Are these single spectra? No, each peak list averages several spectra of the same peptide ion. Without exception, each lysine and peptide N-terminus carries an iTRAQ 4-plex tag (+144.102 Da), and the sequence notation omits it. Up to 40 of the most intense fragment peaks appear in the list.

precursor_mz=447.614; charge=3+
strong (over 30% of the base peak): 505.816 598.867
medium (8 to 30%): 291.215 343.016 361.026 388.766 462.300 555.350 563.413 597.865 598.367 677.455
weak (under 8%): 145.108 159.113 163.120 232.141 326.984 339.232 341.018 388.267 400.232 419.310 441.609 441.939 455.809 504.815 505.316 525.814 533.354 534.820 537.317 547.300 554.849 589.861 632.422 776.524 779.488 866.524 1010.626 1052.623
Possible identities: {"SVSFVNKK": 0.99}
Mods: only the fixed ones
Elemental formula: C53[13C]9H105N14[15N]3O15
Cleavages seen: 7 of 7
Fragment assignments:
y1: 291.215
y2: 563.413
y3: 677.455
y3^2: 339.232
y4: 776.524
y4^2: 388.766
y5^2: 462.300
y6: 1010.626
y6^2: 505.816
y7^2: 555.350
b1: 232.141
b7^2: 525.814
b3-H2O: 400.232
b4-H2O: 547.300
prec-H2O^3: 441.609
prec-NH3^3: 441.939
cleaved tag: 145.108

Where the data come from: Organism of origin: Plasmodium falciparum. Fragmentation method: HCD.